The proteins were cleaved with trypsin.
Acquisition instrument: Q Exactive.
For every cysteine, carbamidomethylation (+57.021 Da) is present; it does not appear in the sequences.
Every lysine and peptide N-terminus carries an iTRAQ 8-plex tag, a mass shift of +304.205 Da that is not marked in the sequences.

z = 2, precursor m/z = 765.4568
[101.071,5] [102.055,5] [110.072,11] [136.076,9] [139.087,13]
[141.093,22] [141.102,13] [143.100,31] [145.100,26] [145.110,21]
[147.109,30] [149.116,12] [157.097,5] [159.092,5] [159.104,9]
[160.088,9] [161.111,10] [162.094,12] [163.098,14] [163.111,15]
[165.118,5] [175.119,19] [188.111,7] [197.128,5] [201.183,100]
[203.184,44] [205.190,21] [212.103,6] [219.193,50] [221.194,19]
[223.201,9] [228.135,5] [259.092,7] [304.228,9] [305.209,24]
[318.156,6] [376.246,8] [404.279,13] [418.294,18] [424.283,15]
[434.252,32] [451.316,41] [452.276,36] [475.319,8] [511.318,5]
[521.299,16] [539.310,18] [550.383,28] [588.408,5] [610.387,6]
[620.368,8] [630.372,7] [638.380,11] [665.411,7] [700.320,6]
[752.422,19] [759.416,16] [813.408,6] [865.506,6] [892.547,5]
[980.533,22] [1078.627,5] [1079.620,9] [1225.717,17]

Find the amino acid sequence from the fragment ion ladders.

With m/z 765.4568 and charge 2+, the precursor has a neutral mass of 1528.899 Da.

Starting from water plus a proton (19.018), the y series reads from the C-terminus:
y1 451.316: +432.298 = K(+304.21)
y2 550.383: +99.067 = V
y3 665.411: +115.028 = D
y5 892.547: +227.136 = tentatively A + R, or L/I + N, or Q + V, order unknown
Gap between the last y ion and the whole peptide (MH+): 637.36 = tentatively F + W, after taking off the terminal +304.21, order unknown

For the b series, read from the N-terminus and start from a proton (1.007):
b1 452.276: +451.269 = F with the terminal +304.21
b2 539.310: +87.034 = S
b3 638.380: +99.070 = V
b4 752.422: +114.042 = N
b5 865.506: +113.084 = L/I
b6 980.533: +115.027 = D
From the last b ion to the whole peptide (MH+, less water): 531.36 = tentatively K(+304.21) + V, order unknown

The matching sequence is FSVNLDVK, which has a calculated mass of 1528.907 Da. The steps do not tell L from I, so the letters chosen there are not shown by the ladders.

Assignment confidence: 0.99
Labelled peaks: 451.316 y1, 452.276 b1, 550.383 y2, 305.209 whole tag, 980.533 b6, 752.422 b4, 539.310 b2, 521.299 b2-H2O, 424.283 a1, 638.380 b3, 620.368 b3-H2O, 665.411 y3, 865.506 b5, 610.387 a3, 892.547 y5, 1078.627 y7, 511.318 a2